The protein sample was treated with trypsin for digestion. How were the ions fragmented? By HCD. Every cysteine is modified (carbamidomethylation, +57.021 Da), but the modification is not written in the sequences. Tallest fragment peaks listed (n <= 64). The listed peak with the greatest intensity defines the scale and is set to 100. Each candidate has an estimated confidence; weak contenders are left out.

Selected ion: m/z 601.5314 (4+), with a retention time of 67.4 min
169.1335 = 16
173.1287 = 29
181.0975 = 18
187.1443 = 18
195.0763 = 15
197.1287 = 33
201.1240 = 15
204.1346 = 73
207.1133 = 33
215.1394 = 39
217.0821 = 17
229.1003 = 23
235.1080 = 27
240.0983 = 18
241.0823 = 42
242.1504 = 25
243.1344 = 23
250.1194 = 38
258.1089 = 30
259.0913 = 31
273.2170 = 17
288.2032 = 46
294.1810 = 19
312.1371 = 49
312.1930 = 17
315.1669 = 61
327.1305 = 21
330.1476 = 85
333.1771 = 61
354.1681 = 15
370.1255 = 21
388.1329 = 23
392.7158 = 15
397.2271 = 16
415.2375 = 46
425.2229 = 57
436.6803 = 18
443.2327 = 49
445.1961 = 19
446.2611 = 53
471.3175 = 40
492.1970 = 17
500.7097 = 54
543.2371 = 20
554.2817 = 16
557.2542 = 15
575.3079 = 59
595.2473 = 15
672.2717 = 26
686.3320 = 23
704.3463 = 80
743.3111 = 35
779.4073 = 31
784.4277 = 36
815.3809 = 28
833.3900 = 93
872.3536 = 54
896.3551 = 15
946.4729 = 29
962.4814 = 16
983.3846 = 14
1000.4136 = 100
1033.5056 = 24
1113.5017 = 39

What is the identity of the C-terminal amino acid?
K (lysine).

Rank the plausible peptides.
NYQHEAEQLQESLEEEIEGK (0.99)

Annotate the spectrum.
204.1346: y2, 333.1771: y3, 446.2611: y4, 575.3079: y5, 704.3463: y6, 833.3900: y7, 946.4729: y8, 1033.5056: y9, 543.2371: b4, 672.2717: b5, 743.3111: b6, 872.3536: b7, 436.6803: b7²⁺, 1000.4136: b8, 500.7097: b8²⁺, 1113.5017: b9, 557.2542: b9²⁺, 315.1669: y3-H2O, 686.3320: y6-H2O, 815.3809: y7-H2O, 983.3846: b8-NH3, 492.1970: b8-NH3²⁺, 250.1194: a2, 173.1287: int. SL-CO, 201.1240: int. SL, 215.1394: int. LE-CO, 217.0821: int. ES, 240.0983: int. EQ-H2O, 241.0823: int. EE-H2O, 242.1504: int. QL, 243.1344: int. LE, 258.1089: int. EQ, 259.0913: int. EE, 370.1255: int. EEE-H2O, 388.1329: int. EEE

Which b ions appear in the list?
b4, b5, b6, b7, b8 and b9.

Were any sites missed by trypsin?
None were missed.